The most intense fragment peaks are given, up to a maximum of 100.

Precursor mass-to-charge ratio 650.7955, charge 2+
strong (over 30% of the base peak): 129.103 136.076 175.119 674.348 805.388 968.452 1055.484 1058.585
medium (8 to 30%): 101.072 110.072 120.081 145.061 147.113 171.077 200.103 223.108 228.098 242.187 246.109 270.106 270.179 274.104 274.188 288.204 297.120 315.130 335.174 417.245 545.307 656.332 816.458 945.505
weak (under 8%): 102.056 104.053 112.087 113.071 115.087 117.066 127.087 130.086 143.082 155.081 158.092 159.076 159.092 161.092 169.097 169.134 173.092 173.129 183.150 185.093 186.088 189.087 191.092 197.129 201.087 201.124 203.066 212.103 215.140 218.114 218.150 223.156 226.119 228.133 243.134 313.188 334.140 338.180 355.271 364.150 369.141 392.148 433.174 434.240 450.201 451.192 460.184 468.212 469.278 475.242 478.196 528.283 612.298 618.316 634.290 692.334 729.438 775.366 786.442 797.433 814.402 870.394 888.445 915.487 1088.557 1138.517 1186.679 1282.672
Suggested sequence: SGTSYMEQELR - 99%
Molecular formula: C53H85N15O21S | Monoisotopic mass: 1299.5765 Da | Mass error: -0.1 ppm | Matched intensity: 52% | Bond coverage: 9 of 10 | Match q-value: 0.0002 | Precursor neutral mass: 1299.576 Da
Fragment matches: imm. Q = 101.072 | imm. E = 102.056 | imm. M = 104.053 | imm. R-NH3 = 112.087 | a2 = 117.066 | imm. Y = 136.076 | b2 = 145.061 | y1-NH3 = 158.092 | internal GT = 159.076 | internal TS-CO = 161.092 | internal TS-H2O = 171.077 | y1 = 175.119 | internal TS = 189.087 | internal EL-CO = 215.140 | a3 = 218.114 | b3-H2O = 228.098 | internal EL = 243.134 | b3 = 246.109 | y2 = 288.204 | b4-H2O = 315.130 | y3 = 417.245 | b5-H2O = 478.196 | y4-NH3 = 528.283 | y4 = 545.307 | y5-H2O = 656.332 | y5 = 674.348 | y6 = 805.388 | y7 = 968.452 | y8 = 1055.484 | y9-H2O = 1138.517

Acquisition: The material is from Streptomyces rimosus subsp. rimosus. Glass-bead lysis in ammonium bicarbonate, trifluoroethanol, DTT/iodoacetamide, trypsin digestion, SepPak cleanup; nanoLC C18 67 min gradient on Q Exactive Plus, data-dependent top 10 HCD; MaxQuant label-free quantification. The sample: material: cells. Digest: trypsin. The peak lists were processed by MaxQuant, which moves fragments of known charge to their 1+ m/z.